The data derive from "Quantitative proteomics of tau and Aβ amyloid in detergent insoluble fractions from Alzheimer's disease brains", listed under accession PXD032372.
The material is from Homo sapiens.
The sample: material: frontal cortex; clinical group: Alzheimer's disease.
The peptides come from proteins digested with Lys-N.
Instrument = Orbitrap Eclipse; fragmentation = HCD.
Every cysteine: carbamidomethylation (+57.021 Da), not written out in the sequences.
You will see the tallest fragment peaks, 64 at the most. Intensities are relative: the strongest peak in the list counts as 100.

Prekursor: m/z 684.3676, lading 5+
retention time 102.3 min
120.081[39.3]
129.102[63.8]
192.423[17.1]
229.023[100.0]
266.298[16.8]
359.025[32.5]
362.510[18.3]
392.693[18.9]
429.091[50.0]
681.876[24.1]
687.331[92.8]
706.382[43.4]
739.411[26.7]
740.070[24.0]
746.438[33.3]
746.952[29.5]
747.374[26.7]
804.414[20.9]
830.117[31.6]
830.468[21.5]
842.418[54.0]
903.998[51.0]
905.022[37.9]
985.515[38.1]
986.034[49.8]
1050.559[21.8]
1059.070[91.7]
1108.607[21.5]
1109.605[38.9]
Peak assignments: 687.331 -> b(6); 1059.070 -> y(17)++; 129.102 -> y(1)-H2O; 903.998 -> y(15)++; 706.382 -> y(17)+++; 120.081 -> immonium F; 985.515 -> y(16)++; 746.438 -> y(13)++; 739.411 -> y(18)+++; 1050.559 -> y(17)-NH3++; 1108.607 -> y(18)++; 392.693 -> b(7)++
Rank 1: KELDSNPFASLVFYWEPLNRQVRVEGPVK (prob. 90%)
Modifications: none
Calculated monoisotopic mass: 3416.7881 Da
Share of listed intensity explained: 48%
Backbone bonds with an ion: 7 of 28
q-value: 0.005
Source protein: Pyridoxine-5'-phosphate oxidase (PNPO, Q9NVS9)
Location: 119-147
Residues whose order the peaks leave open: K1-N6, F8-L11, W15-E16, P17-K29